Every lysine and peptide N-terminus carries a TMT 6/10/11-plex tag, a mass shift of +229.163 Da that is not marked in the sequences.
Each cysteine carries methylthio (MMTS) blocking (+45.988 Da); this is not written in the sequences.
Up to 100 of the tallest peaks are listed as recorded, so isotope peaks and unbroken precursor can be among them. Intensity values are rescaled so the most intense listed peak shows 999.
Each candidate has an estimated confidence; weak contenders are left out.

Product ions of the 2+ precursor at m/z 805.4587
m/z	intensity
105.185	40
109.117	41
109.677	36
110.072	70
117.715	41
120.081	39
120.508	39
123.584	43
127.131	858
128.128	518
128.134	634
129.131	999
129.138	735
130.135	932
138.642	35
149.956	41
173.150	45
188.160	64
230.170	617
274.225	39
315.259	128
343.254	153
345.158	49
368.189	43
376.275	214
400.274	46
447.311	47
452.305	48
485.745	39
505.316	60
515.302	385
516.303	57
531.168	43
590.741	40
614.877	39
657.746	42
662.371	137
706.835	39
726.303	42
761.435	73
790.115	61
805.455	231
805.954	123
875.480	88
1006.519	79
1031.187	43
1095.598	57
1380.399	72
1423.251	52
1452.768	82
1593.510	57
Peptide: LGDFVNMVEK, very high
Elemental formula: C67[13C]8H122N14[15N]2O20S
Calculated monoisotopic mass: 1608.8951 Da
Precursor error: +4.8 ppm
Cleavages seen: 9 of 9
Protein match: 60 kDa heat shock protein, mitochondrial (HSPD1, G1T3Y8)
Position in protein: 507-516
Species: Oryctolagus cuniculus
Residues the ladder does not order: none
Peaks accounted for: 120.08 immonium F, 127.13 reporter, 128.13 reporter, 128.13 reporter, 129.13 reporter, 129.14 reporter, 130.14 reporter, 230.17 intact tag, 315.26 a1, 343.25 b1, 345.16 internal-VNM, 376.28 y1, 400.27 b2, 505.32 y2, 515.30 b3, 516.30 b3 M+1, 662.37 b4, 761.44 b5, 805.46 prec^2, 805.95 prec^2 M+1, 875.48 b6, 1006.52 b7, 1095.60 y7

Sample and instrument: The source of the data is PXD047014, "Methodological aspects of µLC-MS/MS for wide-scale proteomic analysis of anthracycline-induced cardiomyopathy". The sample was sourced from Oryctolagus cuniculus. Sample conditions: strain: New Zealand White; material: left ventricular myocardium; tmt channels: daunorubicin-treated and saline control, 3 animals each. Enzyme: trypsin. Tandem mass spectra were obtained on Q Exactive by means of HCD fragmentation.